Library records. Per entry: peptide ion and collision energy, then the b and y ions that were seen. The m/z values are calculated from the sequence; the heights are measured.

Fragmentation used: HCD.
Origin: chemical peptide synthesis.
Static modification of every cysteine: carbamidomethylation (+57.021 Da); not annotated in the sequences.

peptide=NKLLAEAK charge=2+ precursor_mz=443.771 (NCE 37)
218.150 100 (y2)
644.398 78 (y6)
531.314 73 (y5)
418.230 54 (y4)
147.113 45 (y1)
243.145 26 (b2)
356.229 24 (b3)
347.193 19 (y3)
772.493 6 (y7)
469.313 6 (b4)
386.750 6 (y7++)
540.350 5 (b5)
669.393 4 (b6)

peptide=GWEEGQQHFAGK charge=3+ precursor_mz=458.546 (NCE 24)
565.765 100 (y10++)
244.108 64 (b2)
501.244 36 (y9++)
559.299 33 (y5)
436.722 23 (y8++)
422.240 21 (y4)
147.113 15 (y1)
204.134 15 (y2)

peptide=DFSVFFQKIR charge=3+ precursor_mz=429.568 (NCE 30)
838.493 100 (y6)
419.750 99 (y6++)
691.425 80 (y5)
544.357 61 (y4)
512.801 53 (y8++)
346.216 32 (y5++)
416.298 32 (y3)
175.119 27 (y1)
469.285 19 (y7++)
288.203 16 (y2)
263.103 14 (b2)

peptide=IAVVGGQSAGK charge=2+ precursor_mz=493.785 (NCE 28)
604.305 100 (y7)
703.373 75 (y8)
185.128 72 (b2)
284.197 47 (b3)
802.442 46 (y9)
873.479 18 (y10)
401.725 13 (y9++)
547.283 11 (y6)
383.265 7 (b4)
352.190 6 (y8++)
362.203 4 (y4)
147.113 4 (y1)
204.134 3 (y2)
437.243 3 (y10++)
275.171 2 (y3)
490.262 2 (y5)
440.287 1 (b5)

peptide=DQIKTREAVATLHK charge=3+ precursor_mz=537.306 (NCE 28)
683.912 100 (y12++)
244.093 83 (b2)
627.370 79 (y11++)
147.113 54 (y1)
732.402 46 (b13++)
563.322 31 (y10++)
663.872 24 (b12++)
569.341 16 (y5)
607.330 16 (b11++)
284.172 15 (y2)
521.288 12 (b9++)
742.421 12 (b6)
357.177 11 (b3)
471.754 10 (b8++)
436.235 8 (b7++)
512.799 7 (y9++)
668.409 6 (y6)
371.714 6 (b6++)
1326.738 5 (b12)
586.320 5 (b5)
739.446 5 (y7)
498.303 4 (y4)

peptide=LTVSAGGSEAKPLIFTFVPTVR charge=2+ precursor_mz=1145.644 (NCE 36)
1289.762 100 (y11)
472.288 32 (y4)
966.541 22 (y8)
215.139 14 (b2)
1417.857 12 (y12)
819.472 12 (y7)
175.119 12 (y1)
1079.625 11 (y9)
1488.894 10 (y13)
1819.000 9 (b18)
1819.011 9 (y17)
571.356 8 (y5)
718.425 7 (y6)
1761.990 5 (y16)
401.239 4 (b4)
1617.936 4 (y14)
1977.080 4 (y19)
1192.709 4 (y10)
1704.968 3 (y15)
586.320 2 (b7)
989.044 2 (y19++)
314.207 2 (b3)
709.432 1 (y12++)
375.235 1 (y3)

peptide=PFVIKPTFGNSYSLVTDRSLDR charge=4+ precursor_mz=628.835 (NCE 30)
964.479 100 (y17++)
245.128 55 (b2)
805.760 46 (y21+++)
581.315 41 (y10++)
686.020 41 (y18+++)
791.895 34 (y14++)
706.362 33 (y12++)
643.322 31 (y17+++)
662.846 27 (y11++)
763.384 27 (y13++)
756.738 25 (y20+++)
175.119 24 (y1)
344.197 23 (b3)
865.429 20 (y15++)
915.953 12 (y16++)
537.799 10 (y9++)
323.685 10 (y5++)
723.715 9 (y19+++)
1028.526 8 (y18++)
457.281 7 (b4)
481.257 6 (y8++)
610.971 5 (y16+++)
494.287 4 (b9++)
646.363 3 (y5)
594.824 3 (b11++)
431.723 3 (y7++)
392.242 3 (b7++)
465.776 3 (b8++)